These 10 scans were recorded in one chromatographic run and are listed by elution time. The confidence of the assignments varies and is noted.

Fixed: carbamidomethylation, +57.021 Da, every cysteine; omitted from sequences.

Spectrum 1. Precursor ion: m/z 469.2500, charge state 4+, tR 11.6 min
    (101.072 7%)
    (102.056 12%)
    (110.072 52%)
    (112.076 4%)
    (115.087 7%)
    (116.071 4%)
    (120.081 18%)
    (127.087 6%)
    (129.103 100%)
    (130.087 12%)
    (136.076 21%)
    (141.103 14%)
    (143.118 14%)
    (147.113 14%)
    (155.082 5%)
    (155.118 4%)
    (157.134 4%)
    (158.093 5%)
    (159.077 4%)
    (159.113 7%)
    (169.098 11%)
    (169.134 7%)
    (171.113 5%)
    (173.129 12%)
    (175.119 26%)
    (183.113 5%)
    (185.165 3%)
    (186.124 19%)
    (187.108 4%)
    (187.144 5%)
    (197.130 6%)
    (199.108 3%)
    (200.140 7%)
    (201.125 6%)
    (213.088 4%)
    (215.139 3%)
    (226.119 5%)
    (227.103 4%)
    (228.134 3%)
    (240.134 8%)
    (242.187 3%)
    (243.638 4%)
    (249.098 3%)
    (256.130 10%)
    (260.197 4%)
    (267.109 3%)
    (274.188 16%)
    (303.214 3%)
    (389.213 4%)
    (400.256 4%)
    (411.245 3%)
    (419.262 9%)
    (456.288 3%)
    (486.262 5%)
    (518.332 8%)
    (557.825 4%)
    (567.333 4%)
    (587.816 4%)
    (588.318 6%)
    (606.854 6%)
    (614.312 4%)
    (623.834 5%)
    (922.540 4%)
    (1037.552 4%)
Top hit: NVKESAAHDYTLRELK
Est. probability: 90%
Next best: n/a
Calculated monoisotopic mass: 1872.9694 Da
Ions assigned:
129.103,y(1)-H2O
110.072,imm. H
136.076,imm. Y
186.124,a(2)
147.113,y(1)
130.087,y(1)-NH3
102.056,imm. E
588.318,y(9)²⁺ M+1
587.816,y(9)²⁺
922.540,y(7)
260.197,y(2)
242.187,y(2)-H2O

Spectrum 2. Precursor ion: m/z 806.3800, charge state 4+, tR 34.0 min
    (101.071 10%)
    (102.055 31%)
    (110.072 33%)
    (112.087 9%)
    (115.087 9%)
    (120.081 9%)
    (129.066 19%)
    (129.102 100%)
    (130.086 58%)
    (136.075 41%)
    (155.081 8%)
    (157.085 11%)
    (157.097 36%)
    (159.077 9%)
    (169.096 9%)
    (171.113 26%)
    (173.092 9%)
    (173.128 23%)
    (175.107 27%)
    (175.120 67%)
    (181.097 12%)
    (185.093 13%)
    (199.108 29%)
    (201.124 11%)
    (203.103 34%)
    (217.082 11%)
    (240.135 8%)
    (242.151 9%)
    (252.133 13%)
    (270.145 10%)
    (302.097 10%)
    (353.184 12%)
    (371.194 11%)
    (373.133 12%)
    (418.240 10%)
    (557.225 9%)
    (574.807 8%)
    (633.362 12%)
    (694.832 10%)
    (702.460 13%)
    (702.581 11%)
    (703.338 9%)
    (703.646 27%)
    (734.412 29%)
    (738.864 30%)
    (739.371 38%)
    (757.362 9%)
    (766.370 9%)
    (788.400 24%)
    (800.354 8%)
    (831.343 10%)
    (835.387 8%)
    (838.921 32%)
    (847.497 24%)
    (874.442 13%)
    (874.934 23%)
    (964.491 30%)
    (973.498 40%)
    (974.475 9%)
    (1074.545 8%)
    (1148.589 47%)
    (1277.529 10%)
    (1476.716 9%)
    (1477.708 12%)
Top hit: TTDEGAKN[+0.9840]NEESPTATVAEQGEDITSKKDR
Est. probability: 40%
Next best: TTDEGAKNN[+0.9840]EESPTATVAEQGEDITSKKDR 25%; TTDEGAKNNEESPTATVAEQGEDITSKKDR via the M+1 peak 25%
Ions assigned, assuming the first:
175.120,y(1)
1148.589,y(10)
973.498,y(18)²⁺
739.371,y(13)²⁺ M+1
203.103,b(2)
838.921,y(15)²⁺
102.055,imm. E
738.864,y(13)²⁺
964.491,y(18)-H2O²⁺
734.412,y(6)
175.107,a(2)
847.497,y(7)
788.400,y(14)²⁺
185.093,b(2)-H2O
252.133,PTA-H2O internal
874.442,y(16)²⁺
373.133,NEE internal
1477.708,y(13) M+1
633.362,y(5)
371.194,PTAT internal
101.071,imm. Q
302.097,DEG internal
694.832,y(12)-NH3²⁺
1277.529,b(12)
270.145,PTA internal
418.240,y(3)
1476.716,y(13)
703.338,b(7)
557.225,b(6)-H2O
112.087,imm. R-NH3
1074.545,y(9)-NH3
574.807,y(10)²⁺
800.354,b(8)-H2O

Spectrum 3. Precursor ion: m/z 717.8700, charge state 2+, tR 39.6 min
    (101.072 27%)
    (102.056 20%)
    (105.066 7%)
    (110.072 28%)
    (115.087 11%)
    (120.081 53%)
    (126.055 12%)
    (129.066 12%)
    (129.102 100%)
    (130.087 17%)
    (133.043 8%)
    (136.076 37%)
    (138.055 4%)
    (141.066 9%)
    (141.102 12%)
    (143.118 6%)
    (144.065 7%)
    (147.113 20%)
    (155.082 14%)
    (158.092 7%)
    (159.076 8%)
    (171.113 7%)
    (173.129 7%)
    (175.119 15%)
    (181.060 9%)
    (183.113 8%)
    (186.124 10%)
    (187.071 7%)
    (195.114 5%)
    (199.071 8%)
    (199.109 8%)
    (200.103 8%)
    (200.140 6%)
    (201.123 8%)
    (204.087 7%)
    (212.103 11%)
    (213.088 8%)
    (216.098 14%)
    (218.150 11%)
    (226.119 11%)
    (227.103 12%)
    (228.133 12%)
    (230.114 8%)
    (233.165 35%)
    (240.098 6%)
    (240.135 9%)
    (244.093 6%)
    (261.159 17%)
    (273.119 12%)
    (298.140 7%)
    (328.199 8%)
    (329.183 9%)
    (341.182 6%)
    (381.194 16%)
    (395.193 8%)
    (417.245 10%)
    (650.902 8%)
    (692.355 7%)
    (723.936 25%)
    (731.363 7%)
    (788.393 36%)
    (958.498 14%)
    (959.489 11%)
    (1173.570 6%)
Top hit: LFSQGIGGEQAQAK via the M+1 peak
Est. probability: 85%
Next best: n/a
Calculated monoisotopic mass: 1432.7310 Da
Ions assigned:
129.102,y(1)-H2O
120.081,imm. F
788.393,y(8)
233.165,a(2)
101.072,imm. Q
147.113,y(1)
102.056,imm. E
261.159,b(2)
130.087,y(1)-NH3
958.498,y(10)
228.133,GIG internal
273.119,SQG internal
218.150,y(2)
417.245,y(4)
329.183,y(3)-NH3
328.199,y(3)-H2O
201.123,y(2)-NH3
731.363,y(7)
1173.570,y(12)
200.140,y(2)-H2O
244.093,GGE internal

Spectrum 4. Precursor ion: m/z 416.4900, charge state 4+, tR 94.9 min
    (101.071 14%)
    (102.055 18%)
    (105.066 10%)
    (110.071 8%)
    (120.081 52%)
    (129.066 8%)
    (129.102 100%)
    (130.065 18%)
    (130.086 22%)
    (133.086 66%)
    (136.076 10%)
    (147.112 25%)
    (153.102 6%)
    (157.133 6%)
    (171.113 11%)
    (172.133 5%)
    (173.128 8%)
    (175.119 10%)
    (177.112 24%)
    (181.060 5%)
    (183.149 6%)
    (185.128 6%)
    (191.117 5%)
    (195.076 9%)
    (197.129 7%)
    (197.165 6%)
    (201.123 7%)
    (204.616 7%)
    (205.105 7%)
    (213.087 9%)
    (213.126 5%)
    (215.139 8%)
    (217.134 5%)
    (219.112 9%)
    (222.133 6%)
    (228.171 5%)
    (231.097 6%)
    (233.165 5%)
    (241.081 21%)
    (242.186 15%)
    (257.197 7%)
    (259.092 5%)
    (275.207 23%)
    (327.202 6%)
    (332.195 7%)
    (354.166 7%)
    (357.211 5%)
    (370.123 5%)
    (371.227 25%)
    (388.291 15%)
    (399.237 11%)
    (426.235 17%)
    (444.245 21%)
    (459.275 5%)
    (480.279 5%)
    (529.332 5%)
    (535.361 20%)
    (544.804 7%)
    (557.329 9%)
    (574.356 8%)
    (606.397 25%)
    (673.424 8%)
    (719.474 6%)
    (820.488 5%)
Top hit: KVESLQ[+0.9840]EEIAFLKK
Est. probability: 50%
Next best: KVESLQEEIAFLKK via the M+1 peak 45%
Ions assigned, assuming the first:
129.102,y(1)-H2O
120.081,imm. F
147.112,y(1)
606.397,y(5)
275.207,y(2)
130.086,y(1)-NH3
444.245,b(4)
535.361,y(4)
102.055,imm. E
426.235,b(4)-H2O
388.291,y(3)
557.329,b(5)
544.804,y(9)-H2O²⁺
332.195,IAF internal
257.197,y(2)-H2O
719.474,y(6)
228.171,b(2)
529.332,a(5)
480.279,y(8)-H2O²⁺
357.211,b(3)

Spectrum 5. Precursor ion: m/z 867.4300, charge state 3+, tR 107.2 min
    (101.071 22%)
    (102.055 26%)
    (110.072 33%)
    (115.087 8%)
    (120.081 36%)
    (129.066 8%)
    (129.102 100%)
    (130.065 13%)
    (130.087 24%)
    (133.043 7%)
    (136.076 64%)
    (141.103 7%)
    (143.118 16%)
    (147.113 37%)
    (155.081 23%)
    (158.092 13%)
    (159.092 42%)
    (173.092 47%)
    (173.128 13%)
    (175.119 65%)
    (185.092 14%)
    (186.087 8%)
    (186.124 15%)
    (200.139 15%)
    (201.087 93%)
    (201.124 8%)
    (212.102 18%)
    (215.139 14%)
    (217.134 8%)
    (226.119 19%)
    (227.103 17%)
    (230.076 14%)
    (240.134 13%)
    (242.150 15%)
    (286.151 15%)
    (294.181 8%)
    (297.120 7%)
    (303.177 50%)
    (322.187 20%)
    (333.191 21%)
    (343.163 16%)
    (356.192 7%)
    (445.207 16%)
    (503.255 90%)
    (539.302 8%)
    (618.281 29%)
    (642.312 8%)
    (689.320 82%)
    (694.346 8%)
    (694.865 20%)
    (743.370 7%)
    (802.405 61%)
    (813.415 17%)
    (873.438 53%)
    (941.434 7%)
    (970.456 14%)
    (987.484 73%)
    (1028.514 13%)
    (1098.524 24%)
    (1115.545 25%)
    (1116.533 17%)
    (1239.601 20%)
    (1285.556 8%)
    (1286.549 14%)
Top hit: AEIDNVKKQCAN[+0.9840]LQNAIADAEQR
Est. probability: 55%
Next best: AEIDNVKKQ[+0.9840]CANLQNAIADAEQR 30%; AEIDN[+0.9840]VKKQCANLQNAIADAEQR 10%
Ions assigned, assuming the first:
201.087,b(2)
503.255,y(4)
689.320,y(6)
987.484,y(9)
175.119,y(1)
802.405,y(7)
873.438,y(8)
303.177,y(2)
173.092,a(2)
618.281,y(5)
102.055,imm. E
1115.545,y(10)
1098.524,y(10)-NH3
101.071,imm. Q
1239.601,b(11)-H2O
343.163,IDN internal
286.151,y(2)-NH3
242.150,LQ internal
970.456,y(9)-NH3
230.076,DN internal
158.092,y(1)-NH3
186.087,NA internal
642.312,b(6)
133.043,imm. C(cam)
356.192,LQN internal
743.370,b(13)²⁺

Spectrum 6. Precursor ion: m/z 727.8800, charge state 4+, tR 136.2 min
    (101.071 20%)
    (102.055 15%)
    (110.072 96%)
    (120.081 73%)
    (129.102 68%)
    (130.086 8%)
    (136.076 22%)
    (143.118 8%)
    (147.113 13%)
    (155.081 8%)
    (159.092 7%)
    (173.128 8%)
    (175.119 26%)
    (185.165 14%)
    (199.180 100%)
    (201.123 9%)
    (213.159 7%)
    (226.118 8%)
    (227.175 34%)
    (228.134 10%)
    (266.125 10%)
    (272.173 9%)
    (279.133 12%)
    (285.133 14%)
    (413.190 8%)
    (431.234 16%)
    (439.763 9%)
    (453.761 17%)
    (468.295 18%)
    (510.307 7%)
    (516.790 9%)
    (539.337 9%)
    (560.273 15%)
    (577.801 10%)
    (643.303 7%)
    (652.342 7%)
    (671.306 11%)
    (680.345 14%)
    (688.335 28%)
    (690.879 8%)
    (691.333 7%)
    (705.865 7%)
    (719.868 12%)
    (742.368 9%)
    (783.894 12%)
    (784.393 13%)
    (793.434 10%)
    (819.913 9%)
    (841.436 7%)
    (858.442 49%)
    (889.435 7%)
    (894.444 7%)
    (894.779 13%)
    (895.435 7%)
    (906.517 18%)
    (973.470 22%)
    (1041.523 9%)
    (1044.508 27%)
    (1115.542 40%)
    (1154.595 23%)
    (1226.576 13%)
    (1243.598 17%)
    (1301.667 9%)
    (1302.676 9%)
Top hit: LIISDRAHIVFDFHQAADGIQEQQR via the M+1 peak
Est. probability: 90%
Next best: n/a
Calculated monoisotopic mass: 2906.4787 Da
Ions assigned:
199.180,a(2)
110.072,imm. H
120.081,imm. F
858.442,y(7)
1115.542,y(10)
227.175,b(2)
688.335,y(5)
1044.508,y(9)
175.119,y(1)
973.470,y(8)
101.071,imm. Q
906.517,b(8)
1243.598,y(11)
453.761,b(8)²⁺
431.234,y(3)
560.273,y(4)
102.055,imm. E
185.165,IV-CO internal
285.133,FH internal
784.393,y(6)-NH3
1226.576,y(11)-NH3
894.779,y(23)³⁺ M+1
671.306,y(5)-NH3
266.125,HQ internal
201.123,IS internal
690.879,b(12)²⁺
413.190,FHQ internal
173.128,IS-CO internal
894.444,y(23)³⁺
213.159,IV internal
510.307,b(9)²⁺

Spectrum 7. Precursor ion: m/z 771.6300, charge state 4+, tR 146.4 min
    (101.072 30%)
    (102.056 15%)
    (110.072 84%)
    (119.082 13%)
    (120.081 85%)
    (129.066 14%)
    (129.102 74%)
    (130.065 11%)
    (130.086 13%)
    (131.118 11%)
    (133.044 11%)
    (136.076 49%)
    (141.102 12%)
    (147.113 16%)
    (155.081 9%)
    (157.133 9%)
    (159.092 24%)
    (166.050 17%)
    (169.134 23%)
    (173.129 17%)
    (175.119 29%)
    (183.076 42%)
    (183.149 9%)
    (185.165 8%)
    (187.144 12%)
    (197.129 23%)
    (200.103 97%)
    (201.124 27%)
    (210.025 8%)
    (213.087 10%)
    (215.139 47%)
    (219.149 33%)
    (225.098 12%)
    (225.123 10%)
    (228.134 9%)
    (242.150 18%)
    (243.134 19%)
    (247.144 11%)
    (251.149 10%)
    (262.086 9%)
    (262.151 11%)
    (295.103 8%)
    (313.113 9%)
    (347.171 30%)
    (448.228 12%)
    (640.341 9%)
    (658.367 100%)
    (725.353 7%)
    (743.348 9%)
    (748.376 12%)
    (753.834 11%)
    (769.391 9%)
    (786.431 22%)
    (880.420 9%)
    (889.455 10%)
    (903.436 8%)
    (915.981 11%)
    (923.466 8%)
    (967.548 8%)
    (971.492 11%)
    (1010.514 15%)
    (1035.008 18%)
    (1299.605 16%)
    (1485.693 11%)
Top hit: AQFVTCGQDKLVHLWSSDSHQPLWSR via the M+1 peak
Est. probability: 90%
Next best: n/a
Calculated monoisotopic mass: 3081.4879 Da
Ions assigned:
658.367,y(5)
200.103,b(2)
120.081,imm. F
110.072,imm. H
183.076,b(2)-NH3
219.149,FV-CO internal
347.171,b(3)
101.072,imm. Q
175.119,y(1)
201.124,VT internal
159.092,imm. W
786.431,y(6)
173.129,VT-CO internal
1299.605,y(11)
1010.514,y(8)
448.228,y(3)
225.098,SH internal
262.151,y(2)
247.144,FV internal
1485.693,y(12)
133.044,imm. C(cam)
251.149,HL internal
769.391,y(6)-NH3
743.348,y(12)²⁺
262.086,TC internal

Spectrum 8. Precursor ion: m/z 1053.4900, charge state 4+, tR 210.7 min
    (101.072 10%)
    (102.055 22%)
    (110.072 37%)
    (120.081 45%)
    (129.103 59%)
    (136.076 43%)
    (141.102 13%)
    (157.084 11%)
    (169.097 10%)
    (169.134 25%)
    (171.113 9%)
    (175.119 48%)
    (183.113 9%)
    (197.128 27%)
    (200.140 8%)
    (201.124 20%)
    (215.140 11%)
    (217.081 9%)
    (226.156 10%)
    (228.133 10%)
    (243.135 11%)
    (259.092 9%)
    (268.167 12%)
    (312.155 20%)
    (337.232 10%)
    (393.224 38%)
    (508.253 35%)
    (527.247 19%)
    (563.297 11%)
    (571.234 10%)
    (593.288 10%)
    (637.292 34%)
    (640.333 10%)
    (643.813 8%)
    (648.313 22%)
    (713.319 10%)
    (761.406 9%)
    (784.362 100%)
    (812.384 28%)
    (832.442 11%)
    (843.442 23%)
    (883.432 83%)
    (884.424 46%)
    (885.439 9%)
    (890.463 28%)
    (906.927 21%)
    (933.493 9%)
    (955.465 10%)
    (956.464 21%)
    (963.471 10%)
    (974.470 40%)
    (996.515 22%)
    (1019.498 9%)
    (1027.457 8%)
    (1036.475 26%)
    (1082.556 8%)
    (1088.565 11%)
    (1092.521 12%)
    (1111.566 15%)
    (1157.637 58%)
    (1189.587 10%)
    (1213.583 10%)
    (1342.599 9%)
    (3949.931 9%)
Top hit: EEPPHREVPENETPVDTNLIELDTNDDDIVFEDFAR via the M+1 peak
Est. probability: 80%
Next best: EEPPHREVPENETPVDTNLIELDTN[+0.9840]DDDIVFEDFAR 5%
Ions assigned, assuming the first:
784.362,y(6)
883.432,y(7)
175.119,y(1)
120.081,imm. F
974.470,b(8)
393.224,y(3)
110.072,imm. H
508.253,y(4)
637.292,y(5)
197.128,VP internal
169.134,VP-CO internal
996.515,y(8)
102.055,a(1)
956.464,b(8)-H2O
312.155,PVD internal
527.247,PVDTN internal
1092.521,b(19)²⁺
243.135,IE internal
215.140,IE-CO internal
228.133,NL internal
640.333,PVDTNL internal
571.234,PENET internal
1213.583,b(21)²⁺
713.319,b(12)-H2O²⁺
259.092,b(2)
217.081,DT internal
1027.457,b(18)-NH3²⁺
200.140,NL-CO internal

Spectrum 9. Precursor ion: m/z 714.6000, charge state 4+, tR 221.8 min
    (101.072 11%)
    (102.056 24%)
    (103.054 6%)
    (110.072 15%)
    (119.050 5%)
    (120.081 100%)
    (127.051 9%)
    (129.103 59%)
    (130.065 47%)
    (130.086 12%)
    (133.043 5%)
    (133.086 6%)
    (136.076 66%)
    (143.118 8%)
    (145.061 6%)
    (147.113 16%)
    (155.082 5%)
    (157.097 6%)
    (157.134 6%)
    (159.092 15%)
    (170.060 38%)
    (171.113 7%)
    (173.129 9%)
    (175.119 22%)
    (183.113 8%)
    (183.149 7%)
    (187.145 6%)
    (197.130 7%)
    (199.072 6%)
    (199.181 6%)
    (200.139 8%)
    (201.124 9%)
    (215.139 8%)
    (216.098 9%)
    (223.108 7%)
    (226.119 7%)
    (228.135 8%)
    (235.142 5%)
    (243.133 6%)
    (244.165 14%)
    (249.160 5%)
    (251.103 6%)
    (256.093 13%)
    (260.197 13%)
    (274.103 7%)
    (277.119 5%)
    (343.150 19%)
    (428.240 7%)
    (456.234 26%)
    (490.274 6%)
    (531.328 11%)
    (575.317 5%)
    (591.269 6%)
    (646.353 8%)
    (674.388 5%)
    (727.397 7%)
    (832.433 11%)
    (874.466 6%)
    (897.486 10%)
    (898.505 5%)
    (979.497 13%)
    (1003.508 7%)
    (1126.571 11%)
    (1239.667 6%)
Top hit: KLNIEEFEFSQ[+0.9840]SYLFFWDKVER
Est. probability: 55%
Next best: KLNIEEFEFSQSYLFFWDKVER via the M+1 peak 30%
Ions assigned, assuming the first:
120.081,imm. F
136.076,imm. Y
102.056,imm. E
175.119,y(1)
159.092,imm. W
979.497,y(7)
531.328,y(4)
1126.571,y(8)
832.433,y(6)
646.353,y(5)
1003.508,b(8)
727.397,b(6)
874.466,b(7)
1239.667,y(9)

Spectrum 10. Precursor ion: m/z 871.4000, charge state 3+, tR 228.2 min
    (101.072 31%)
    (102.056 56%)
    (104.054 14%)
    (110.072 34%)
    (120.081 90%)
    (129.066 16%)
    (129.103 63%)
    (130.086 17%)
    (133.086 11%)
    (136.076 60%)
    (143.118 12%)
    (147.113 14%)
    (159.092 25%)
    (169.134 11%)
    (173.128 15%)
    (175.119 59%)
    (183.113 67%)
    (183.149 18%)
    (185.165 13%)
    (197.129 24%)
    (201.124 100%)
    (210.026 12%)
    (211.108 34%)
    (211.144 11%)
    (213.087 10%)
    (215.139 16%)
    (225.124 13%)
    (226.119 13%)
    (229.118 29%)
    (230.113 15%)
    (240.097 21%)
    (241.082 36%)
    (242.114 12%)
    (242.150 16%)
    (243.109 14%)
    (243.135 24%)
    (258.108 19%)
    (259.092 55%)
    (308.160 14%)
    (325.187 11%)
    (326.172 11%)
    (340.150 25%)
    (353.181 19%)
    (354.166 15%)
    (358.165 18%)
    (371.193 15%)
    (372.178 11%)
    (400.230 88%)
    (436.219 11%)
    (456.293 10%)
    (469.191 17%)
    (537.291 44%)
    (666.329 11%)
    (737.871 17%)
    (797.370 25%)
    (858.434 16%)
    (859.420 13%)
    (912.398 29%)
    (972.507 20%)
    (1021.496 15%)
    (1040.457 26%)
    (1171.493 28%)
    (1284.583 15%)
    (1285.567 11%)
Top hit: EVEELEQLTQ[+0.9840]QLMQDMEHPQR
Est. probability: 30%
Next best: EVEELEQLTQQ[+0.9840]LMQDMEHPQR 30%; EVEELEQ[+0.9840]LTQQLMQDMEHPQR 25%; EVEELEQLTQQLMQDMEHPQR via the M+1 peak 10%
Ions assigned, assuming the first:
201.124,a(2)
400.230,y(3)
175.119,y(1)
102.056,a(1)
537.291,y(4)
211.108,b(2)-H2O
110.072,imm. H
101.072,imm. Q
229.118,b(2)
912.398,y(7)
1171.493,y(9)
1040.457,y(8)
797.370,y(6)
340.150,b(3)-H2O
353.181,LEQ-H2O internal
358.165,b(3)
469.191,b(4)-H2O
1284.583,y(10)
371.193,LEQ internal
354.166,EEL-H2O internal
104.054,imm. M
372.178,EEL internal
666.329,y(5)

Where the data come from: The sample was sourced from Homo sapiens. Experimental condition: material: peripheral blood mononuclear cells; treatment: inflammatory stimulation plus dexamethasone; extract: cytoplasmic proteins. The enzyme used for digestion was trypsin. The fragments were produced by HCD.